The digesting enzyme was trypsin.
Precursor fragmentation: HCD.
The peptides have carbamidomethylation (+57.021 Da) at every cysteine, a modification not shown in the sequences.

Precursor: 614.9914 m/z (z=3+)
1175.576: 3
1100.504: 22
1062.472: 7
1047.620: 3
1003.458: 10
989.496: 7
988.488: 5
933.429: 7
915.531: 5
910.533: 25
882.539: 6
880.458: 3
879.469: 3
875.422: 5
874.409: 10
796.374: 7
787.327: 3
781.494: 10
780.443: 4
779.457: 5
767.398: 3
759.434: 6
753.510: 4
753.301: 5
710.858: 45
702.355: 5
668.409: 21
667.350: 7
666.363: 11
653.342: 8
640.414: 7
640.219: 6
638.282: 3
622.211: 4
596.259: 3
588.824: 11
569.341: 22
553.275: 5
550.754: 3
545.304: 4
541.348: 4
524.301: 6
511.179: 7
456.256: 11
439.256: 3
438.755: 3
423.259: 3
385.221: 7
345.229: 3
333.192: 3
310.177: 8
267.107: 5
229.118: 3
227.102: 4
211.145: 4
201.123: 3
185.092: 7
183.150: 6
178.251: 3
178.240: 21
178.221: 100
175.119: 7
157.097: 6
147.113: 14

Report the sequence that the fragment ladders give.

The neutral mass of the precursor (m/z 614.9914, 3+) is 1841.952 Da.

For the y series, read from the C-terminus and start from water plus a proton (19.018):
y1 147.113: +128.095 = K
y2 310.177: +163.064 = Y
y3 423.259: +113.082 = L/I
y 796.374: +373.115 = residues not identified by this step
y 933.429: +137.055 = H
y 1062.472: +129.043 = E
Step from the final y ion to the whole peptide (MH+): 780.49 = residues not identified by this step

We read the b series from the N-terminus, starting from a proton (1.007):
b 385.221: +384.214 = residues not identified by this step
b 456.256: +71.035 = A
b 569.341: +113.085 = L/I
b 668.409: +99.068 = V
b 781.494: +113.085 = L/I
b 910.533: +129.039 = E

So far the sequence reads [gap 384.214]ALVLEH[gap 373.115]LYK, with masses in place of the unread parts. I and L are not distinguished.

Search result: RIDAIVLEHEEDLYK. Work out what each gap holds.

The gap of 384.214 is RID, calculated 384.212.
The gap of 373.115 is EED, calculated 373.112.
Calculated mass 1841.952 Da; observed 1841.952 Da.

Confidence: 99%
Peak annotations: 710.858 b12++; 910.533 b8+; 569.341 b5+; 668.409 b6+; 147.113 y1+; 588.824 b10++; 456.256 b4+; 781.494 b7+; 310.177 y2+; 653.342 b11++; 1062.472 y8+; 385.221 b3+; 511.179 internal HEED; 933.429 y7+; 640.414 a6+; 796.374 y6+; 882.539 a8+; 524.301 b9++; 541.348 a5+; 767.398 b13++; 423.259 y3+